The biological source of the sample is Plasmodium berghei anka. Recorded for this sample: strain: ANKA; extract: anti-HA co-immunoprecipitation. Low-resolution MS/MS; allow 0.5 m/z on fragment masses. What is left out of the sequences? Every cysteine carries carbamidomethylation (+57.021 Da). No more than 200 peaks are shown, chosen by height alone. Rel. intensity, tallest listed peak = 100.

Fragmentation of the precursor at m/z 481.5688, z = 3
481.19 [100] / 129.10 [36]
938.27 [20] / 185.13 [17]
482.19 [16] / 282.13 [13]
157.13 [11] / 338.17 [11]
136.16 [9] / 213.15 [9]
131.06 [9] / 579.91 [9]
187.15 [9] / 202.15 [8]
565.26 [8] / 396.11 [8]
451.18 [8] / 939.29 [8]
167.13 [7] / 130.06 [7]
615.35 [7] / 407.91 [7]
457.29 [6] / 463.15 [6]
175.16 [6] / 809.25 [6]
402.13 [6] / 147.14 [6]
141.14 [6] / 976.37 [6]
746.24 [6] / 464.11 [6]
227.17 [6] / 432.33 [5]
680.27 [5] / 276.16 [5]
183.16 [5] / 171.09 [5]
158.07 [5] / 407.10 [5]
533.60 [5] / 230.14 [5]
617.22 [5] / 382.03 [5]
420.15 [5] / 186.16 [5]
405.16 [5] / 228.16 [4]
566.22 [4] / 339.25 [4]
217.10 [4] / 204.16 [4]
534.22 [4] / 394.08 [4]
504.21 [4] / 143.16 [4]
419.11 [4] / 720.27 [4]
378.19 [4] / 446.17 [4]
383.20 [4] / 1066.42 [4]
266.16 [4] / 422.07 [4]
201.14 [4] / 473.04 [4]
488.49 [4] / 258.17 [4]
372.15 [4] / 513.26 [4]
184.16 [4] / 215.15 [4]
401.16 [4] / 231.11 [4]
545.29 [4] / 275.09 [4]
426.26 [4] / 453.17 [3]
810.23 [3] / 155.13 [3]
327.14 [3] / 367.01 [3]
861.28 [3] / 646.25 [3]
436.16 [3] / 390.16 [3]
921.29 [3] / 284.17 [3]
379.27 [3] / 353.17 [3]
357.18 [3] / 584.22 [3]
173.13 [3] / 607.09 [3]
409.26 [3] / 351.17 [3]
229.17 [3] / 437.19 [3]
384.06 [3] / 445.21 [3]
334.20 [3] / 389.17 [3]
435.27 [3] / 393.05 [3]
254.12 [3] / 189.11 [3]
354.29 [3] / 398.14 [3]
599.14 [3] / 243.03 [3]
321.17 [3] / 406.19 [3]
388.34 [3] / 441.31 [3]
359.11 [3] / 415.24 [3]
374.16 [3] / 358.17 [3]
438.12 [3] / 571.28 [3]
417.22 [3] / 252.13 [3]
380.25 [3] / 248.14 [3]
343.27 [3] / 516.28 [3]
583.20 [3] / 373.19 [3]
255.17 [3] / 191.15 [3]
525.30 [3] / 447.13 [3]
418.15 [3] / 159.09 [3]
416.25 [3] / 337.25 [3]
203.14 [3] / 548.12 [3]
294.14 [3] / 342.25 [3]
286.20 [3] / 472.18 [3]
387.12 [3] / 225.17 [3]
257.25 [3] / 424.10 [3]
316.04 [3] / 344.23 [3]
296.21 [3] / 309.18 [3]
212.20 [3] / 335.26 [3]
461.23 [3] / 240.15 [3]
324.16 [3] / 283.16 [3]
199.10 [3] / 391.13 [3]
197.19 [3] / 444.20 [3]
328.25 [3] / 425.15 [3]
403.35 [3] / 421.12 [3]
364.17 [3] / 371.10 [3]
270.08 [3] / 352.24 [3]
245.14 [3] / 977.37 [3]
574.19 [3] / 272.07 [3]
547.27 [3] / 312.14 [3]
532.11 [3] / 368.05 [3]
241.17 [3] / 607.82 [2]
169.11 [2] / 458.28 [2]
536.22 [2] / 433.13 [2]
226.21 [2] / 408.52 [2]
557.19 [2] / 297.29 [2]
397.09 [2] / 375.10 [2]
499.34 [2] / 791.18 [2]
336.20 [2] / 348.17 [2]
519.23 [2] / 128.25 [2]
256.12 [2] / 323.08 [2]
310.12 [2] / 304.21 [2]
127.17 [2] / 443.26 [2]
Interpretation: none found